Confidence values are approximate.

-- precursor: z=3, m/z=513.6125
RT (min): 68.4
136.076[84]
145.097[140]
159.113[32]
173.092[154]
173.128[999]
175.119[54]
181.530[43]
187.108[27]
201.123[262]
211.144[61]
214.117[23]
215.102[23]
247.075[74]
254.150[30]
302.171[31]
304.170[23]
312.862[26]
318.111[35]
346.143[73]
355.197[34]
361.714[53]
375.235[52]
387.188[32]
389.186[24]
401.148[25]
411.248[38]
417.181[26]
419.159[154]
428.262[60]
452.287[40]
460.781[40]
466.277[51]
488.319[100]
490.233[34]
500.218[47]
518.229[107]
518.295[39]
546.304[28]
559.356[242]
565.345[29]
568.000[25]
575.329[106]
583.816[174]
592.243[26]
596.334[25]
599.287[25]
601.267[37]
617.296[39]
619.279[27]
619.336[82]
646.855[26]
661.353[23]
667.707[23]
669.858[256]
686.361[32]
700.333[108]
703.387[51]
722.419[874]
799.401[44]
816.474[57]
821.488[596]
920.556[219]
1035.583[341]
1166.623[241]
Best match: TVTAMDVVYALK(+72.02)R
Probability: 0.55
Measured neutral mass: 1537.816 Da
Peak assignments:
ion	m/z
immonium Y	136.076
internal-TA-CO	145.097
internal-TA	173.092
a2	173.128
y1	175.119
internal-DV-CO	187.108
b2	201.123
internal-DV	215.102
internal-MD	247.075
b3	302.171
internal-AMD	318.111
internal-MDV	346.143
b4-H2O	355.197
y5^2	361.714
y2	375.235
y6^2	411.248
internal-AMDV	417.181
internal-TAMD	419.159
y7^2	460.781
y3	488.319
y8^2	518.295
y4	559.356
y9^2	583.816
b6-H2O	601.267
b6	619.279
y10^2	619.336
y11^2	669.858
b7-H2O	700.333
y5	722.419
b8-H2O	799.401
y6	821.488
y7	920.556
y8	1035.583
y9	1166.623

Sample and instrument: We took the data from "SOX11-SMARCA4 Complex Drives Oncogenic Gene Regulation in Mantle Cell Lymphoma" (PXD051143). Sample source (organism): Homo sapiens. Experimental condition: strain: JVM2; material: nuclear protein extract; genotype: BioID2-SOX11 fusion; treatment: doxycycline 0.1 ug/mL and biotin 50 uM; time: 24 h; extract: streptavidin pull-down of biotinylated proteins. enzyme=trypsin. Peptides were fragmented with HCD and the spectra were recorded on Orbitrap Fusion Lumos.